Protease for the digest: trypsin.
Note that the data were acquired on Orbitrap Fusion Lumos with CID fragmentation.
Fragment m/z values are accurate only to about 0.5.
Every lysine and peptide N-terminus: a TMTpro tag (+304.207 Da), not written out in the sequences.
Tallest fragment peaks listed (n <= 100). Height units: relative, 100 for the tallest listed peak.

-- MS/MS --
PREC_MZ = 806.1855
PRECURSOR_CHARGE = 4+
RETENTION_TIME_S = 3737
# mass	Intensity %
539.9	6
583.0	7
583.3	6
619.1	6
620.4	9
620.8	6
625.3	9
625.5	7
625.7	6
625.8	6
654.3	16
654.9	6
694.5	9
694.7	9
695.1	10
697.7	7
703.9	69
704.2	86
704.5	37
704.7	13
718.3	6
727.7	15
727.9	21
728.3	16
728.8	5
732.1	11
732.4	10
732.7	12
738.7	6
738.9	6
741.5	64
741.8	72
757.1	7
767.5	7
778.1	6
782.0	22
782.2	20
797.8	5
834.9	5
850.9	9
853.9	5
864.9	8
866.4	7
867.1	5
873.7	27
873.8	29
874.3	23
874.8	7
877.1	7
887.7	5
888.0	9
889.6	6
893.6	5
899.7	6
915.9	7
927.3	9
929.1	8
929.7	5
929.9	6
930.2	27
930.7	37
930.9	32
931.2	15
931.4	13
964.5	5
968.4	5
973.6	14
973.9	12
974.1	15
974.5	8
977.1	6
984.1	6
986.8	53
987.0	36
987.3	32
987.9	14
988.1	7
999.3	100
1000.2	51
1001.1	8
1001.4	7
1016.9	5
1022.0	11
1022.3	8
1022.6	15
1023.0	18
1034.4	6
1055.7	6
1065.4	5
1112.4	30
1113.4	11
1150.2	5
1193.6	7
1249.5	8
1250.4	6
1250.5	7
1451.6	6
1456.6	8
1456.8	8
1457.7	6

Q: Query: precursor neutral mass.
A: 3220.713 Da, found by subtracting 1.00728 from the m/z and multiplying the difference by 4.

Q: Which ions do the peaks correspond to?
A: y8 at 999.3; y10 2+ +HL at 625.3; b6 2+ at 654.3; b7 2+ +F at 727.9; b9 2+ +YE at 874.3; b10 2+ +I at 930.7; b11 2+ +L at 986.8; b12 2+ +H at 1055.7; b12 3+ at 704.2; b13 3+ +L at 741.8; b17 3+ at 888.0; b19 3+ +EE at 974.1; b13 2+ or y9 at 1112.4; y8 isotope at 1000.2

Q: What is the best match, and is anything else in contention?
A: {"KEQQNAFYEILHLPNLNEEQR": "firm"}

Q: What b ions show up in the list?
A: b6, b7, b9, b10, b11, b12, b13, b17 and b19.

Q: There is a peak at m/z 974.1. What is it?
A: Ion: b19 3+. m/z: 974.1. Corresponds to the first 19 residues (KEQQNAFYEILHLPNLNEE), charge 3+.

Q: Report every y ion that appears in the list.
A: y8 and y10.